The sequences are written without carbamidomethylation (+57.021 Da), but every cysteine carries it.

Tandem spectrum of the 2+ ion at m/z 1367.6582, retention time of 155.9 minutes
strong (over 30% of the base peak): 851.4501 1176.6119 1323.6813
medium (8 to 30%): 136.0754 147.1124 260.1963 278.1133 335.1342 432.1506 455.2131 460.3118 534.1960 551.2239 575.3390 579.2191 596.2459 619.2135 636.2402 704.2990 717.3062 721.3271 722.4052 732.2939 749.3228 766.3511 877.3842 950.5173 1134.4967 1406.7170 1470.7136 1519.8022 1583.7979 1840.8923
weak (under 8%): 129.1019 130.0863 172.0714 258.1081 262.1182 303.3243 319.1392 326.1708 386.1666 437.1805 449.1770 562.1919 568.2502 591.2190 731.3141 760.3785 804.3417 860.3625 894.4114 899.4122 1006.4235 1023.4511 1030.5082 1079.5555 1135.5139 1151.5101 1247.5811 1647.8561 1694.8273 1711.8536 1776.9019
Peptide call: GNYNFGLQEQLM(+15.99)FPEVEFDSIIK
Reliability: 99%
Lower-ranked matches: none
Calculated mass: 2733.2996 Da
Precursor error: +0.8 ppm
Residues the ladder does not order: G1-N2, G6-L7, S20-I21
Peak assignments:
  147.11 y1
  260.20 y2
  460.31 y4
  575.34 y5
  722.41 y6
  851.45 y7
  950.52 y8
  1079.56 y9
  1176.61 y10
  1323.68 y11
  1470.71 y12
  1583.80 y13
  1711.85 y14
  1840.89 y15
  172.07 b2
  335.13 b3
  449.18 b4
  596.25 b5
  766.35 b7
  894.41 b8
  1023.45 b9
  1151.51 b10
  129.10 y1-H2O
  130.09 y1-NH3
  1406.72 y12-CH4SO
  1519.80 y13-CH4SO
  1647.86 y14-CH4SO
  1694.83 y14-NH3
  1776.90 y15-CH4SO
  432.15 b4-NH3
  579.22 b5-NH3
  636.24 b6-NH3
  749.32 b7-NH3
  877.38 b8-NH3
  1006.42 b9-NH3
  568.25 a5
  258.11 internal QE
  262.12 internal NF
  278.11 internal NY
  319.14 internal NFG
  326.17 internal PEV
  386.17 internal QEQ
  455.21 internal PEVE
  717.31 internal PEVEFD
  136.08 imm Y

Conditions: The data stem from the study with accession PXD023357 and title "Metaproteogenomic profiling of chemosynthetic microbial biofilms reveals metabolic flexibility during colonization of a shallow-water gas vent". Recorded for this sample: organism: microbial mat metagenome (Epsilon- and Gammaproteobacteria); material: filamentous microbial biofilm; setting: shallow-water marine gas vent, about 3 m depth; extract: total protein, Laemmli buffer and urea, in-gel trypsin digest; method: label-free nanoLC-MS/MS, C18, Q Exactive HF, data-dependent acquisition. Protease: trypsin.